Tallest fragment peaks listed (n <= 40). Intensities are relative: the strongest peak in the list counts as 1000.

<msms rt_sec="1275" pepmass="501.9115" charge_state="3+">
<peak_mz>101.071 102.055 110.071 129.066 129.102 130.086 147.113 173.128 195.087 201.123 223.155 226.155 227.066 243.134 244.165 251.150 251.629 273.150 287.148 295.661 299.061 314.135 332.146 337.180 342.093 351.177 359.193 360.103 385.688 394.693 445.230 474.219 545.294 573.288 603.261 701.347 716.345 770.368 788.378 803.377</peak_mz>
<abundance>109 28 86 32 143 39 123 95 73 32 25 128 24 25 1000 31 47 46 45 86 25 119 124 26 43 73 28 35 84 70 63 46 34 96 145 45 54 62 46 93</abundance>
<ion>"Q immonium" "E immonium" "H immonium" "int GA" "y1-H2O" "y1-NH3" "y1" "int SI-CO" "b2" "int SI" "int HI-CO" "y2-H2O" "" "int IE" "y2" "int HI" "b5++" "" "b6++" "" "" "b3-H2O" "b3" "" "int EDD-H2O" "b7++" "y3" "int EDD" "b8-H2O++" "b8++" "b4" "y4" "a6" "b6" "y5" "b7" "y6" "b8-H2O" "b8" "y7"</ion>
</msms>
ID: GHHIGAQSIEDDPK
Certainty: 0.99
PTMs: none
Explained intensity: 94%
Source protein: Nebulin (NEB, P20929)
Position in protein: 4018-4031
Neutral mass: 1502.713 Da
Residues whose order the peaks leave open: G1-H2

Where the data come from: The sample was taken from Homo sapiens. Experimental condition: method: strong cation exchange fractionation; extract: strong cation exchange peptide fraction; fraction: SCX fraction X. Proteolysis was carried out with trypsin. Tandem mass spectra were obtained by HCD.